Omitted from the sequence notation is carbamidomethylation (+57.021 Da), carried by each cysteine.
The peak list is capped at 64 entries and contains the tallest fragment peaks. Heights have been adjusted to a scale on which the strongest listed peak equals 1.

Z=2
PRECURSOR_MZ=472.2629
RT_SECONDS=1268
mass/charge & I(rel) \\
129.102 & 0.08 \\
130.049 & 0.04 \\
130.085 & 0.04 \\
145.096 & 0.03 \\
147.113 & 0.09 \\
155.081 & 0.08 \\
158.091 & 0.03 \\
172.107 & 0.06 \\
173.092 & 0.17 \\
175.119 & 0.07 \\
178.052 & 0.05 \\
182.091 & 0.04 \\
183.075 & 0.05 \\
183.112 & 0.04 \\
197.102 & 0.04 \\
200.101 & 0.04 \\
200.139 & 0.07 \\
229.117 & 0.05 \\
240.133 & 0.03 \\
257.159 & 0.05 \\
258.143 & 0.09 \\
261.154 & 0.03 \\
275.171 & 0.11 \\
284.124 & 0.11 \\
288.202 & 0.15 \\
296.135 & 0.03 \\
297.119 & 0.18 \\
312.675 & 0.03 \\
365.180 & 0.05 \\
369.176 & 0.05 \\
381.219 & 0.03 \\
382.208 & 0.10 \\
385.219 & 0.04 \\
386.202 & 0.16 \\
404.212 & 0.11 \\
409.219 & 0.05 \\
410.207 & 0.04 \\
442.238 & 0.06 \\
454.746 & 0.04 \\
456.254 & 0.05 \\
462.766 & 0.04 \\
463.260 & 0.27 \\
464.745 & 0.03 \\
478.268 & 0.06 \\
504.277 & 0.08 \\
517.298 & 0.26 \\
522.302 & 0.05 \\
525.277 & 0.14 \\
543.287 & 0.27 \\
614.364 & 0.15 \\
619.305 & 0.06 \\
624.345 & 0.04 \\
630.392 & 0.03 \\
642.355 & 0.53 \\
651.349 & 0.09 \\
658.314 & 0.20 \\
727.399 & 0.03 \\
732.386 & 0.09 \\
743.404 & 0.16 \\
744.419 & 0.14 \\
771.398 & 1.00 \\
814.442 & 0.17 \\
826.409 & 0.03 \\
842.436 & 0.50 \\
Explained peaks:
m/z 463.260: prec-H2O^2
m/z 517.298: y_4
m/z 297.119: b_3-NH3
m/z 386.202: y_3-H2O
m/z 744.419: y_6
m/z 275.171: y_2
m/z 404.212: y_3
m/z 651.349: b_6-H2O
m/z 147.113: y_1
m/z 258.143: y_2-NH3
m/z 129.102: y_1-H2O
m/z 172.107: a_2
m/z 409.219: b_4-H2O
m/z 257.159: y_2-H2O
m/z 522.302: b_5-H2O
m/z 183.075: b_2-NH3
m/z 200.101: b_2
m/z 410.207: b_4-NH3
m/z 130.085: y_1-NH3
m/z 182.091: b_2-H2O
m/z 727.399: y_6-NH3
m/z 296.135: b_3-H2O
m/z 630.392: y_5
Sequence: QANIIEQK (0.99)
Elemental formula: C40H70N12O14
Calculated mass: 942.5134 Da
Explained intensity: 29%
Backbone bonds with an ion: 6 of 7
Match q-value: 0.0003
Precursor neutral mass: 942.511 Da
Probable co-eluting peptide: GRLDSELR [z=2] - y_1 175.119, y_2 288.202, b_4 442.238, y_4 504.277, y_5 619.305, b_6 658.314, y_6 732.386, b_7 771.398

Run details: Proteins were proteolysed with trypsin. Instrument: LTQ Orbitrap Elite, HCD.